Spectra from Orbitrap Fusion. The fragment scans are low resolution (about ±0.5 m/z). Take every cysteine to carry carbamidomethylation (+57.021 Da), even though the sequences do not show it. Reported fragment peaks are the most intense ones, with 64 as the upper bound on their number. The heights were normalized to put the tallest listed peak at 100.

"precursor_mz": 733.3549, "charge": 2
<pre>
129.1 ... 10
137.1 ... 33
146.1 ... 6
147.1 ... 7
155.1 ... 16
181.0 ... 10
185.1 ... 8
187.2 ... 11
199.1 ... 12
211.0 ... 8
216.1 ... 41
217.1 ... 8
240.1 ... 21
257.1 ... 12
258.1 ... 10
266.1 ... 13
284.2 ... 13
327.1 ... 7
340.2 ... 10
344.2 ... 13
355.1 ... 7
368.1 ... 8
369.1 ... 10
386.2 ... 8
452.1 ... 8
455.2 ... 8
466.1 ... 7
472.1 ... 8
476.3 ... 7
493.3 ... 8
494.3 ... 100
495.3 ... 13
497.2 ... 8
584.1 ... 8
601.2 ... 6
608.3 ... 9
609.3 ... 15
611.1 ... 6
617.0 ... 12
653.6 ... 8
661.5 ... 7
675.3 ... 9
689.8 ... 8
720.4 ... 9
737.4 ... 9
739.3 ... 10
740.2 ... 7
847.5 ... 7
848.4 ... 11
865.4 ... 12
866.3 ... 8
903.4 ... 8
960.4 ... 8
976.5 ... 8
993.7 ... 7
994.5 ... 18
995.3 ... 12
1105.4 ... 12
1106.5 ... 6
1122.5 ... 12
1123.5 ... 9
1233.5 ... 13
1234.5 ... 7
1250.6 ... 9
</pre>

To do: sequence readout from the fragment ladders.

For precursor m/z 733.3549 and charge 2+: neutral mass 1464.695 Da.

Here is the y series, read from the C-terminus and starting from water plus a proton (19.018):
y ion 155.1: +136.1 = residues not identified by this step
y ion 284.2: +129.1 = E
y ion 494.3: +210.1 = perhaps L/I + P (order unknown)
y ion 609.3: +115.0 = D
y ion 737.4: +128.1 = K/Q
y ion 865.4: +128.0 = K/Q
y ion 994.5: +129.1 = E
y ion 1122.5: +128.0 = K/Q
y ion 1250.6: +128.1 = K/Q
The whole peptide (MH+) lies 215.1 above the last y ion, matching perhaps K/Q + S, or N + T (order unknown)

b ions read from the N-terminal end; the starting point is a proton (1.007):
b2 216.1: +215.1 = perhaps K/Q + S, or N + T (order unknown)
b3 344.2: +128.1 = K/Q
b4 472.1: +127.9 = K/Q
b5 601.2: +129.1 = E

Together the steps give [gap 215.1](K/Q)(K/Q)E(K/Q)(K/Q)D[gap 210.1]E[gap 136.1], with each open stretch written as its mass.

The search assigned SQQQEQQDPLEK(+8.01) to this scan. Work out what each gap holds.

215.1: SQ, 215.091 by calculation
210.1: PL, 210.137 by calculation
136.1: K(+8.01), 136.109 by calculation
The peptide's calculated mass is 1464.694 Da.

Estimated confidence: 99%
Annotation:
m/z 155.1: y1
m/z 284.2: y2
m/z 494.3: y4
m/z 609.3: y5
m/z 737.4: y6
m/z 369.1: y6²⁺
m/z 865.4: y7
m/z 994.5: y8
m/z 1122.5: y9
m/z 1250.6: y10
m/z 689.8: y11²⁺
m/z 216.1: b2
m/z 344.2: b3
m/z 472.1: b4
m/z 601.2: b5
m/z 137.1: y1-H2O
m/z 266.1: y2-H2O
m/z 476.3: y4-H2O
m/z 720.4: y6-NH3
m/z 847.5: y7-H2O
m/z 848.4: y7-NH3
m/z 976.5: y8-H2O
m/z 1233.5: y10-NH3
m/z 617.0: y10-H2O²⁺
m/z 199.1: b2-NH3
m/z 327.1: b3-NH3
m/z 455.2: b4-NH3
m/z 584.1: b5-NH3
m/z 495.3: y4 13C
m/z 866.3: y7 13C
m/z 995.3: y8 13C
m/z 1123.5: y9 13C
m/z 1234.5: y10-NH3 13C